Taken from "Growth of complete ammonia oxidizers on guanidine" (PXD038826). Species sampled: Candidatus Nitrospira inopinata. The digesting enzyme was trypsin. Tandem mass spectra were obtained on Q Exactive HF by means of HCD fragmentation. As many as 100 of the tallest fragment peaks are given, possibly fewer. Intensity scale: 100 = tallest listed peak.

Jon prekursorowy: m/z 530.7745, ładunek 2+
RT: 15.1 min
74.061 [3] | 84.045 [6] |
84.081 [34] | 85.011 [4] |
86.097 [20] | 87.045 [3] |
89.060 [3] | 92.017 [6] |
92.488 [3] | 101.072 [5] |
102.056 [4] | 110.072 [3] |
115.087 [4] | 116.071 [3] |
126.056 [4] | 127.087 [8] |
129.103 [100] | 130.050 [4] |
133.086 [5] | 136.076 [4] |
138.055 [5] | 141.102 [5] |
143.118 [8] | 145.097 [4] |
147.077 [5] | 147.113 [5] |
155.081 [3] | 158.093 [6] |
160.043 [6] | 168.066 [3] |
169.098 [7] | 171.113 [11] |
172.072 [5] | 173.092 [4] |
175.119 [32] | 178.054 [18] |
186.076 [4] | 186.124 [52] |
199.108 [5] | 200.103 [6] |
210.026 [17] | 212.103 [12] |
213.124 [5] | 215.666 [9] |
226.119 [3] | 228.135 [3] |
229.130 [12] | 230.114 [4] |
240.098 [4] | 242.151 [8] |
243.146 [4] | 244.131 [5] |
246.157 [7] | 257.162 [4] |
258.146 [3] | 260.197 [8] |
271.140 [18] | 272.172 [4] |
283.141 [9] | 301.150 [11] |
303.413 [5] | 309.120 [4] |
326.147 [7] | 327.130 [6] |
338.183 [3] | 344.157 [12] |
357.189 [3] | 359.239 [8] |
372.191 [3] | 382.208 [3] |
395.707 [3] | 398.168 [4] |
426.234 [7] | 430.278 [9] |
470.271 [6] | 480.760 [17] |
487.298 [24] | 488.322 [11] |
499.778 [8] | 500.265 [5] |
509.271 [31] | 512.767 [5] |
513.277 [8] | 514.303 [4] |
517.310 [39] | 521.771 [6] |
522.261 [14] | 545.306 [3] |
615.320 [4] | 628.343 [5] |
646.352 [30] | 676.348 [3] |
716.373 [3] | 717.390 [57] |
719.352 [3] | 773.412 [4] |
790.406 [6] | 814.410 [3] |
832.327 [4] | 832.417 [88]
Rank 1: [Carbamyl]-GKDAESALAR (tentative); GK[Carbamyl]DAESALAR (speculative)
Fragment assignments, taking the likeliest candidate: 84.045 = immonium E-H2O | 84.081 = immonium K-NH3 | 86.097 = immonium L/I | 102.056 = immonium E | 158.093 = y1-NH3 | 175.119 = y1 | 212.103 = b2-NH3 | 229.130 = b2 | 246.157 = y2 | 326.147 = b3-H2O | 327.130 = b3-NH3 | 344.157 = b3 | 359.239 = y3 | 398.168 = b4-NH3 | 430.278 = y4 | 480.760 = y9++ | 517.310 = y5 | 521.771 = precursor-H2O++ | 522.261 = precursor-NH3++ | 628.343 = y6-H2O | 646.352 = y6 | 717.390 = y7 | 814.410 = y8-H2O | 832.417 = y8